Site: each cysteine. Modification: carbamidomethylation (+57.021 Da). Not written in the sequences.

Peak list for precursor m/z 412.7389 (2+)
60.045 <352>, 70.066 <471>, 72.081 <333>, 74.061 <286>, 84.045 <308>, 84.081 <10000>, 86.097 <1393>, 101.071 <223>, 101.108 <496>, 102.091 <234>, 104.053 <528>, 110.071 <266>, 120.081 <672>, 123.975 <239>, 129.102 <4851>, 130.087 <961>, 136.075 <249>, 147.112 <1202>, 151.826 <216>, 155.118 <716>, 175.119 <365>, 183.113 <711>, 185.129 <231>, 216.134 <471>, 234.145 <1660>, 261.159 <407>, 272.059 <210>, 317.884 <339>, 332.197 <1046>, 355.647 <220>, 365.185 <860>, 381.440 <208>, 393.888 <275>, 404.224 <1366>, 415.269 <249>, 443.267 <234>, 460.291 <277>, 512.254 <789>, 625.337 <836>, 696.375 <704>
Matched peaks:
- 84.081: K-NH3 immonium
- 129.102: y1-H2O
- 234.145: y2
- 86.097: L/I immonium
- 404.224: precursor-NH3++
- 147.112: y1
- 332.197: int ALF
- 130.087: y1-NH3
- 365.185: y3
- 625.337: y5
- 512.254: y4
- 183.113: b2-NH3
- 696.375: y6
- 120.081: F immonium
- 104.053: M immonium
- 101.108: a1
- 216.134: y2-H2O
- 60.045: S immonium
- 460.291: b4
- 443.267: b4-NH3
Shortlist: {"KALFMSK": "99%"}
Chemical formula: C38H65N9O9S | Precursor mass error: +0.8 ppm | Explained intensity: 83% | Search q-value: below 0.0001 | Protein match: 6-phosphogluconate dehydrogenase, decarboxylating (BATR1942_10240, A0ABN3ZBJ5) | Protein positions: 324-330 | Taxon: Bacillus atrophaeus | Measured neutral mass: 823.463 Da

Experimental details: Species: Bacillus atrophaeus ATCC 9372. Conditions of this sample: strain: ATCC 9372; material: spores; extract: SDS-PAGE single band, trypsin digest. Cleaved with trypsin. Analysis was carried out on Q Exactive HF.